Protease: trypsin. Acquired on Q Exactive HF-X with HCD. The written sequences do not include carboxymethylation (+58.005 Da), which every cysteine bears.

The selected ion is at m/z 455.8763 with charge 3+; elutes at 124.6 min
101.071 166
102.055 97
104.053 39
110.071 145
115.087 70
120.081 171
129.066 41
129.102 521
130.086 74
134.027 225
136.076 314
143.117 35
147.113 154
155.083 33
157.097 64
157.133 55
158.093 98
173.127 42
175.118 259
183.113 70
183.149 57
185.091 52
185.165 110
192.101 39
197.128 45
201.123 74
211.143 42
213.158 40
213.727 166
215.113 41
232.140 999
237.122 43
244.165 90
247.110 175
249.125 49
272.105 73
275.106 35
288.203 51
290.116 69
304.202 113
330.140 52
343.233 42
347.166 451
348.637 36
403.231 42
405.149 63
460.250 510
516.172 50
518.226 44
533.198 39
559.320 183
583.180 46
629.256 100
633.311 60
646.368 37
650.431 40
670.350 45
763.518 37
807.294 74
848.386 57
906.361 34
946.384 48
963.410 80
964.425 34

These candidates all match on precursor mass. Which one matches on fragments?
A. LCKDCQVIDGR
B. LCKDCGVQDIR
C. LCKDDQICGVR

A
Matched b and y ion counts: 11 for A, 7 for B and 5 for C.

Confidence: 0.99
Identified fragments: 101.071 immonium Q; 158.093 y1-NH3; 175.118 y1; 185.165 int VI-CO; 213.158 int VI; 215.113 y2-NH3; 232.140 y2; 247.110 a2; 275.106 b2; 290.116 int CK; 330.140 y3-NH3; 347.166 y3; 460.250 y4; 518.226 b4; 533.198 int KDCQ; 559.320 y5; 670.350 y6-NH3; 807.294 b6; 848.386 y7; 906.361 b7; 946.384 y8-NH3; 963.410 y8